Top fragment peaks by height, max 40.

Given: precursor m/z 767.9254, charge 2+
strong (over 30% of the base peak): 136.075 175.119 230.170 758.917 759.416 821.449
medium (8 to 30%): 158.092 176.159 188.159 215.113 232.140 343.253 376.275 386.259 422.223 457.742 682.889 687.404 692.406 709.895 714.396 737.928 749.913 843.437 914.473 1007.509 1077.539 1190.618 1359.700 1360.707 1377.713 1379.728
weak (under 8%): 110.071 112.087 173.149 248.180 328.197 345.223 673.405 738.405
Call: (tmt)-QK(ac)ADEAYLIGR
Certainty: fairly confident
Lower-ranked matches: none in contention
Formula: C65[13C]4H112N17[15N]O21
Cleavages seen: 8 of 10
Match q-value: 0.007
Order not fixed by the main ion series: Q1-K2, A3-D4
Labelled peaks: whole tag 230.170; precursor-NH3++ 759.416; y1+ 175.119; y7+ 821.449; imm Y 136.075; precursor-H2O++ 758.917; b4+ 714.396; b6+ 914.473; y6+ 692.406; y1-NH3+ 158.092; b5++ 422.223; b6++ 457.742; b7+ 1077.539; y2-NH3+ 215.113; y2+ 232.140; b8+ 1190.618; b5+ 843.437; y9+ 1007.509; y3-NH3+ 328.197; imm R-NH3 112.087; y3+ 345.223

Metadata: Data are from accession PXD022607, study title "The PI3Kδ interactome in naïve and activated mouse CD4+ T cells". Biological source: Mus musculus. The digesting enzyme was trypsin. Note that the data were acquired on Q Exactive Plus with HCD fragmentation.